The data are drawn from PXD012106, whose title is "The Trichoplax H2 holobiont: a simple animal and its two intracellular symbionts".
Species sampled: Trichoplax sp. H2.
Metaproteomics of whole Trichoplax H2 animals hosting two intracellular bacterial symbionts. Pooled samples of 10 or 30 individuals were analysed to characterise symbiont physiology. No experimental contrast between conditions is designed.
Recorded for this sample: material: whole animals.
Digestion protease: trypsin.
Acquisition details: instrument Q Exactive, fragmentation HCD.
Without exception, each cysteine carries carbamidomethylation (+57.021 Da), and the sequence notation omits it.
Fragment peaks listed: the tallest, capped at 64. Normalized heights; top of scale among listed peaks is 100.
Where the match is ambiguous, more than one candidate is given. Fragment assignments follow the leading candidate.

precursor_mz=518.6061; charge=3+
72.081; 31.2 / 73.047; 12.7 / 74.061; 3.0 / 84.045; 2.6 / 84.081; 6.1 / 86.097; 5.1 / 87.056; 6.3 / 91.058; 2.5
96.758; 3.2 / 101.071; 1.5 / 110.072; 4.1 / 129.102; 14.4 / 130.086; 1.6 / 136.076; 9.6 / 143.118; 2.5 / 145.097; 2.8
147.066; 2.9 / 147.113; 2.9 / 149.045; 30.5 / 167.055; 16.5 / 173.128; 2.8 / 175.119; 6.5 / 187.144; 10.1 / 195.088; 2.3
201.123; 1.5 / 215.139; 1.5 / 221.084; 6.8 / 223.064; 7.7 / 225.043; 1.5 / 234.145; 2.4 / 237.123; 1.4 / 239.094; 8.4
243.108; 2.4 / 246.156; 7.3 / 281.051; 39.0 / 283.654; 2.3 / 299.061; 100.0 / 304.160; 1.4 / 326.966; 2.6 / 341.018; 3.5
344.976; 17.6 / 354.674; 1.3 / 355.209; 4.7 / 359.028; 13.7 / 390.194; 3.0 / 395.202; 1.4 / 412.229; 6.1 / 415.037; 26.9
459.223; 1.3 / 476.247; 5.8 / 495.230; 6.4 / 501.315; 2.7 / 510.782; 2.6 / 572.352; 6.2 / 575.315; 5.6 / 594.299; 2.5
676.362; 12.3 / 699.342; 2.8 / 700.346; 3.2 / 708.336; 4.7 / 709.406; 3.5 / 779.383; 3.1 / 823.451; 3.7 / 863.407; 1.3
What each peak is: 147.113 [y1 +K], 74.061 [y1^2+], 234.145 [y2 +S], 476.247 [y4 +NQ], 575.315 [y5 +V], 676.362 [y6 +T], 195.088 [b2 +GH], 495.230 [b5 +TQA], 594.299 [b6 +V], 708.336 [b7 +N], 354.674 [b7^2+], 779.383 [b8 +A], 390.194 [b8^2+], 129.102 [y1-H2O], 130.086 [y1-NH3], 459.223 [y4-NH3], 72.081 [imm. V], 84.045 [imm. Q-NH3], 84.081 [imm. K-NH3], 87.056 [imm. N], 101.071 [imm. Q], 110.072 [imm. H]
Putative IDs:
* GHTQAVNAVTVNQSK | 0.99
Mods: none | Elemental formula: C64H108N22O23 | Mass error: +0.5 ppm | Protein match: Ribosome biogenesis protein WDR12 homolog (TRIADDRAFT_55049, B3RQN1) | Location: 197-211 | Order not fixed by the main ion series: G1-H2, T3-A5, N12-Q13
Further peaks fit a co-eluting peptide: TLNHANIVR (2+, m/z 519.30): 175.119 [y1], 215.139 [b2], 501.315 [y4], 572.352 [y5], 709.406 [y6], 823.451 [y7]